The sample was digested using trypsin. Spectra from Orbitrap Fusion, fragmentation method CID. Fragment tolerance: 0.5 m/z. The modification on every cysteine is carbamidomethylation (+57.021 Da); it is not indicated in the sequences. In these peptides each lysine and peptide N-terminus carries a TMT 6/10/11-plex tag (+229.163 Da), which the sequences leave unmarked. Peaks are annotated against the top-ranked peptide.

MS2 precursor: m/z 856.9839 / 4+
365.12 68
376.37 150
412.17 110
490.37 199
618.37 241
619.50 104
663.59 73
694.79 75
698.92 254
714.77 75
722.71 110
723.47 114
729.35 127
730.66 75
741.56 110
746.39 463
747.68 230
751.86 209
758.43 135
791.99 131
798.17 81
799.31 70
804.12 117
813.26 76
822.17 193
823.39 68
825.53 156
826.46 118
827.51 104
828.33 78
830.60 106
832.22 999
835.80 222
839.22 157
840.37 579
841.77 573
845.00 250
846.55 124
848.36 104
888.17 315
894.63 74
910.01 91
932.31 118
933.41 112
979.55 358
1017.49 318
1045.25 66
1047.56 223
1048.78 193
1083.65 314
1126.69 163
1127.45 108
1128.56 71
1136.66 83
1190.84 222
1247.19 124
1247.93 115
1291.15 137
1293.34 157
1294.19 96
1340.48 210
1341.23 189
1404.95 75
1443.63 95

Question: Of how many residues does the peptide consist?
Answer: The peptide is 25 residues long.

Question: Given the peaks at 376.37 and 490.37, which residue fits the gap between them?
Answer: Spacing 114.00 -> asparagine (N), residue mass 114.04.

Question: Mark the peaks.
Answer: y1+ at 376.37; y2+ at 490.37; y3+ at 618.37; y4+ at 746.39; y6+ at 932.31; y11++ at 845.00; y12++ at 894.63; y16++ at 1136.66; y16+++ at 758.43; y19++ at 1293.34; b5+ at 741.56; b6+ at 840.37; b15++ at 1047.56; b17++ at 1126.69; b18++ at 1190.84; b19++ at 1247.19; b20++ at 1291.15; b21++ at 1340.48; y4-NH3+ at 729.35; b2-H2O+ at 412.17; b5-H2O+ at 723.47; y3+ M+1 at 619.50

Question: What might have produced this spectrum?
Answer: {"TVLPTVPESPEEEVKASQLSVQQNK": 0.99}

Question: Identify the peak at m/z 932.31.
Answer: At m/z 932.31 the ion is y6+, which denotes the last 6 residues (SVQQNK), charge 1+.

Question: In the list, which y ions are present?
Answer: y1, y2, y3, y4, y6, y11, y12, y16 and y19.

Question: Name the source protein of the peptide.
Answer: Zinc finger CCCH domain-containing protein 11A (ZC3H11A, O75152), residues 100 to 124.

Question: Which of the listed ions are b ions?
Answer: b5, b6, b15, b17, b18, b19, b20 and b21.